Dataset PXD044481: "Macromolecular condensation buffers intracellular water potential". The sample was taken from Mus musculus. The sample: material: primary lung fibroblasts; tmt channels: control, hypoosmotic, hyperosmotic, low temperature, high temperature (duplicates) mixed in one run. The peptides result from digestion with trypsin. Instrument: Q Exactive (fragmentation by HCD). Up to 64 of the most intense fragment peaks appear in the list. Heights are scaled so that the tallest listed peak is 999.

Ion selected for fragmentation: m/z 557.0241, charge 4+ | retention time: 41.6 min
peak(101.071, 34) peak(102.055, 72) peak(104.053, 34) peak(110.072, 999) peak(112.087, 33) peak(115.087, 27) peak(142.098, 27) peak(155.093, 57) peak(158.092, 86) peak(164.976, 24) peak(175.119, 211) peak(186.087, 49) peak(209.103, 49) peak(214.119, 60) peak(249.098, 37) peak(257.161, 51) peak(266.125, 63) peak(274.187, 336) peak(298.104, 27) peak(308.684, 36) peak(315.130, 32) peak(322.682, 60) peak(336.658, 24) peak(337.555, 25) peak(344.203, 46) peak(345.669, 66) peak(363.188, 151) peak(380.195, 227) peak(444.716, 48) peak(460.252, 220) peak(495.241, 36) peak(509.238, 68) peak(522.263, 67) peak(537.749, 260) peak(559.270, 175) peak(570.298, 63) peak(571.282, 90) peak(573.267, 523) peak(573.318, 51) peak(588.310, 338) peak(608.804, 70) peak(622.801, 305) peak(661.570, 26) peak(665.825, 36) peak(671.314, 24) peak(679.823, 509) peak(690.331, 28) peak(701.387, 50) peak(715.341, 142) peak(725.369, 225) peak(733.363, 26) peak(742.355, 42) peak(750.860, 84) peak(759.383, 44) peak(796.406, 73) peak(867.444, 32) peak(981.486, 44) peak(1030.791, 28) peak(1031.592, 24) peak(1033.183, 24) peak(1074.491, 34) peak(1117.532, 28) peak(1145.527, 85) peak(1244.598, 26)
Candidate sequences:
  [+229.1629]-REEDEEGAVNAAHQGEVR: 99%
Modified residues: a TMT 6/10/11-plex tag on the N-terminus
Molecular formula: C87[13C]4H146N29[15N]O35
Mass error: +0.1 ppm
Explained intensity: 84%
Bonds covered: 14 of 17
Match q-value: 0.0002
Protein match: Versican core protein (Vcan, E9PYH0)
Location: 1694-1711
Organism: Mus musculus
Labelled peaks: imm. H (110.072), b8^2 (573.267), b10^2 (679.823), y5 (588.310), y2 (274.187), b9^2 (622.801), b7^2 (537.749), b4^2 (380.195), y6 (725.369), y4 (460.252), y1 (175.119), y6^2 (363.188), b11^2 (715.341), y5-17 (571.282), y1-17 (158.092), b8 (1145.527), b12^2 (750.860), y7 (796.406), imm. E (102.055), b6^2 (509.238), internal-HQ (266.125), y5-18 (570.298), b3^2 (322.682), internal-VN (214.119), y2-17 (257.161), internal-NA (186.087), internal-AH (209.103), b5^2 (444.716), y9 (981.486), b4 (759.383), b4-17 (742.355), imm. Q (101.071), b7 (1074.491), imm. R-17 (112.087), y8 (867.444), internal-QGE (315.130), a8 (1117.532), b9 (1244.598), b10-17^2 (671.314)